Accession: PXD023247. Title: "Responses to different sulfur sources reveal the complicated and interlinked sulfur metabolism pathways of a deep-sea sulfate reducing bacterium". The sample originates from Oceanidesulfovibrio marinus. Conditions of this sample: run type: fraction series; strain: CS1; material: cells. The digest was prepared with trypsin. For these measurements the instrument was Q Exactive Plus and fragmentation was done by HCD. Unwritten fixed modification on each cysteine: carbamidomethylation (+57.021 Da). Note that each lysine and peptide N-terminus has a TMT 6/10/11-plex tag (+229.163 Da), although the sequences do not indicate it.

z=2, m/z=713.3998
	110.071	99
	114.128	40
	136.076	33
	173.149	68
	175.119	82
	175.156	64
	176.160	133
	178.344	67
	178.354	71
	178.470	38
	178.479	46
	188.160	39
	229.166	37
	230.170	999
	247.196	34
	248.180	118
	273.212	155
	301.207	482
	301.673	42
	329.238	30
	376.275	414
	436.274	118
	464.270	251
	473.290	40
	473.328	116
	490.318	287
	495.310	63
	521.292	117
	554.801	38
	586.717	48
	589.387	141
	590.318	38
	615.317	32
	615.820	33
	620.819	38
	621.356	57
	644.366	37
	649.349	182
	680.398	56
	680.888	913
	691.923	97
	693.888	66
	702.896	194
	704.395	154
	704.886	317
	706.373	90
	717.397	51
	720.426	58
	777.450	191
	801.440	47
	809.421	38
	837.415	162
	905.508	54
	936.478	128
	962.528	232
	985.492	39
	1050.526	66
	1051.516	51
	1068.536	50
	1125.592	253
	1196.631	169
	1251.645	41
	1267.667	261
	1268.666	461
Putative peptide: AYGQGMVNK (0.99)
Formula: C57[13C]8H106N14[15N]2O17S | Precursor error: -0.1 ppm | Bonds covered: 8 of 8 | Protein match: Oxidoreductase (DQK91_10765, A0A6P1ZH03) | Position in protein: 123-131 | Order taken from the database: none
What each peak is:
	110.071	99 ?
	114.128	40 ?
	136.076	33 Imm-Y
	173.149	68 ?
	175.119	82 ?
	175.156	64 ?
	176.160	133 ?
	178.344	67 ?
	178.354	71 ?
	178.470	38 ?
	178.479	46 ?
	188.160	39 ?
	229.166	37 ?
	230.170	999 whole tag
	247.196	34 ?
	248.180	118 ?
	273.212	155 a1
	301.207	482 b1
	301.673	42 ?
	329.238	30 ?
	376.275	414 y1
	436.274	118 a2
	464.270	251 b2
	473.290	40 y2-NH3
	473.328	116 ?
	490.318	287 y2
	495.310	63 ?
	521.292	117 b3
	554.801	38 ?
	586.717	48 ?
	589.387	141 y3
	590.318	38 ?
	615.317	32 ?
	615.820	33 ?
	620.819	38 ?
	621.356	57 a4
	644.366	37 ?
	649.349	182 b4
	680.398	56 ?
	680.888	913 ?
	691.923	97 ?
	693.888	66 ?
	702.896	194 ?
	704.395	154 precursor-H2O 2+
	704.886	317 precursor-NH3 2+
	706.373	90 b5
	717.397	51 ?
	720.426	58 y4
	777.450	191 y5
	801.440	47 ?
	809.421	38 a6
	837.415	162 b6
	905.508	54 y6
	936.478	128 b7
	962.528	232 y7
	985.492	39 ?
	1050.526	66 b8
	1051.516	51 ?
	1068.536	50 ?
	1125.592	253 y8
	1196.631	169 ?
	1251.645	41 ?
	1267.667	261 ?
	1268.666	461 ?